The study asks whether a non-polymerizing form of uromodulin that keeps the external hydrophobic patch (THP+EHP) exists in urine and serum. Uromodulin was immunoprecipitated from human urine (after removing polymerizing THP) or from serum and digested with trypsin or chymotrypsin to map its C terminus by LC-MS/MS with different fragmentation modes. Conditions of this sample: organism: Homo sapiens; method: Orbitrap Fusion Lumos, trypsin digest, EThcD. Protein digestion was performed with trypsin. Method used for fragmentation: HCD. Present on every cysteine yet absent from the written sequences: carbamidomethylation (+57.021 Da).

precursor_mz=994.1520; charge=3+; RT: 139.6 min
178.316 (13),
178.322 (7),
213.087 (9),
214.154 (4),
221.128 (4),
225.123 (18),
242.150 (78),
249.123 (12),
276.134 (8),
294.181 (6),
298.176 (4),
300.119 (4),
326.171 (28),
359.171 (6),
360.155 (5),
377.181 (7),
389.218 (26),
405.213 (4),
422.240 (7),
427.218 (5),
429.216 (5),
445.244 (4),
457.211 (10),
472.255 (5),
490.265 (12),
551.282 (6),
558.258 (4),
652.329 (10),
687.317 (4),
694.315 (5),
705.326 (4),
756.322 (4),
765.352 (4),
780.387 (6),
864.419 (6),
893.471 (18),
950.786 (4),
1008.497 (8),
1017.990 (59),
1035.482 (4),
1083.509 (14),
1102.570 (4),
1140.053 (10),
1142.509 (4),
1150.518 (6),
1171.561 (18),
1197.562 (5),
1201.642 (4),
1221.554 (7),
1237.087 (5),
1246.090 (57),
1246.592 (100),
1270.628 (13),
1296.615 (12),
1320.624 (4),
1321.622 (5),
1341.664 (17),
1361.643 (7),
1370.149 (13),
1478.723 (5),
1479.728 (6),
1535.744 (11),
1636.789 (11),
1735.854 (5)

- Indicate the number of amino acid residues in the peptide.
  It contains 26 residues.

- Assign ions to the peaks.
  294.181: y2 +FK
422.240: y3 +Q
551.282: y4 +E
652.329: y5 +T
780.387: y6 +Q
893.471: y7 +L
1008.497: y8 +D
1171.561: y9 +Y
1270.628: y10 +V
1341.664: y11 +A
1478.723: y12 +H
1535.744: y13 +G
1636.789: y14 +T
1735.854: y15 +V
1017.990: y18++ +PSD
1083.509: y19++ +M
1140.053: y20++ +L
1197.562: y21++ +D
1246.090: y22++ +P
1296.615: y23++ +T
1370.149: y24++ +F
242.150: b2 +IQ
389.218: b3 +F
490.265: b4 +T
405.213: y3-NH3
1237.087: y22-H2O++
1361.643: y24-NH3++
225.123: b2-NH3
472.255: b4-H2O
1035.482: b19-H2O++
214.154: a2
213.087: int PD
221.128: int FT-CO
249.123: int FT
276.134: int QF
300.119: int PSD
326.171: int PDL
359.171: int QFT-H2O
360.155: int DLM
377.181: int QFT
427.218: int TPDL
429.216: int LMPS
457.211: int PDLM
1246.592: y22++ iso1
1479.728: y12 iso1

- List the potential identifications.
  #1 IQFTPDLMPSDVTGHAVYDLQTEQFK (near certain, 99%)

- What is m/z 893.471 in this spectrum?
  The m/z 893.471 peak is y7, meaning the last 7 residues (LQTEQFK), charge 1+.

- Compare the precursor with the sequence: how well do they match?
  We calculate m/z 994.1514, so the error is +0.6 ppm.